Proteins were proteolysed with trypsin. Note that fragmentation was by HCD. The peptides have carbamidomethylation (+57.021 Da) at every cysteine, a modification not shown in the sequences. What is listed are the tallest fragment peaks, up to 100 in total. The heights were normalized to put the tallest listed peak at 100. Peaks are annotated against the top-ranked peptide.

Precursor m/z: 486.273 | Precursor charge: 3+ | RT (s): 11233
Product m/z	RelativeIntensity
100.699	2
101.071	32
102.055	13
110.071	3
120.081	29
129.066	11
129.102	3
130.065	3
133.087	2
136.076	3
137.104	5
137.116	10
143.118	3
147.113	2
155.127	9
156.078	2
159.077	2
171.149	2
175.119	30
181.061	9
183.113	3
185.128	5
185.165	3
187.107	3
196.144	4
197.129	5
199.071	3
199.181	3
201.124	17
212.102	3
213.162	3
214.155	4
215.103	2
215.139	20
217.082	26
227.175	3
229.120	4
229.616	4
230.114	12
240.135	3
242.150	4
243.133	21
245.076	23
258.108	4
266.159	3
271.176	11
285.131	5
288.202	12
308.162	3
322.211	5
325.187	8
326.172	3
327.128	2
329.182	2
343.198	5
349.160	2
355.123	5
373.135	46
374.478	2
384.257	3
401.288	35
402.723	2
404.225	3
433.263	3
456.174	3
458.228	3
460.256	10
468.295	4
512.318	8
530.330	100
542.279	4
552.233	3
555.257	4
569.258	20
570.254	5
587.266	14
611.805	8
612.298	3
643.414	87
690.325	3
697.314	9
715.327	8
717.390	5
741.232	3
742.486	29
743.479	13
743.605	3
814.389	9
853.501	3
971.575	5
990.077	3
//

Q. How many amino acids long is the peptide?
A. 12 residues in total.

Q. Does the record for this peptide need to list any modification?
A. No reportable modification.

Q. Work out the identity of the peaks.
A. Q immonium = 101.071, E immonium = 102.055, y1 = 175.119, VL-CO internal = 185.165, IT-H2O internal = 197.129, LL-CO internal = 199.181, TQ-H2O internal = 212.102, VL internal = 213.162, QI-CO internal = 214.155, IT internal = 215.139, a2 = 217.082, LL internal = 227.175, TQ internal = 230.114, QI internal = 242.150, LE internal = 243.133, b2 = 245.076, EQ internal = 258.108, y2-NH3 = 271.176, y2 = 288.202, y5²⁺ = 322.211, QIT-H2O internal = 325.187, TQV internal = 329.182, QIT internal = 343.198, b3-H2O = 355.123, b3 = 373.135, y3-NH3 = 384.257, y3 = 401.288, y4-H2O = 512.318, y4 = 530.330, b5-H2O = 569.258, b5 = 587.266, y5 = 643.414, b6-H2O = 697.314, b6 = 715.327, y6 = 742.486, b7 = 814.389

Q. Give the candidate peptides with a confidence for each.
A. DEQITQVLELLR
Conf.: 99%